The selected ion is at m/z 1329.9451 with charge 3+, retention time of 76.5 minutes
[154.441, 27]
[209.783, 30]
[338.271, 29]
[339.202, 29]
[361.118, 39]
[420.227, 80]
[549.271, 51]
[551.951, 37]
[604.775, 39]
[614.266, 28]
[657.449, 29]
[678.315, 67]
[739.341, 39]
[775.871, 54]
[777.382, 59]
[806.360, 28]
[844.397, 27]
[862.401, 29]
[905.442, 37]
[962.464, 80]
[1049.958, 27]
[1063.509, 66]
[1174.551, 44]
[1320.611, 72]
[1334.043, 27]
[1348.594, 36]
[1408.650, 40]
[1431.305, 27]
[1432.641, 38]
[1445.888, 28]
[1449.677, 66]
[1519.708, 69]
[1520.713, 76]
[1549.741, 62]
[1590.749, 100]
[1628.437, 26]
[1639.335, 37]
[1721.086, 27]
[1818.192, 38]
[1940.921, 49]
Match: LDPQLQLHC(+57.02)SDEISSLC(+57.02)AEEAAAQEQTGQVEEC(+57.02)LK isolated at M+1 (90%)
Modifications: carbamidomethylation on C9, carbamidomethylation on C17 and carbamidomethylation on C33 | Monoisotopic mass: 3985.7980 Da | Organism: Homo sapiens | Observed mass: 3986.813 Da (M+1 peak) | Order not shown by the fragments: L1-I13, L16-A21, A23-Q24, E25-Q26, C33-K35
Peak annotations: y14 at 1590.75, y3 at 420.23, y8 at 962.46, y13 isotope at 1520.71, y11 at 1320.61, y13 at 1519.71, y5 at 678.32, y9 at 1063.51, b13 at 1549.74, y6 at 777.38, y4 at 549.27, C(+57.02)AE internal at 361.12, y26-H2O 2+ at 1432.64, y7 at 905.44, PQL internal at 339.20, b15 2+ at 862.40

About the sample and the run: The origin of the sample is Homo sapiens. Sample details: clinical group: histologically normal; time: adult; material: colon; extract: basic reversed-phase peptide fractionation; method: basic reversed-phase fractionation, LTQ Orbitrap Elite; fraction: 03. Peptides were generated by digestion with trypsin. Fragmentation mode: HCD.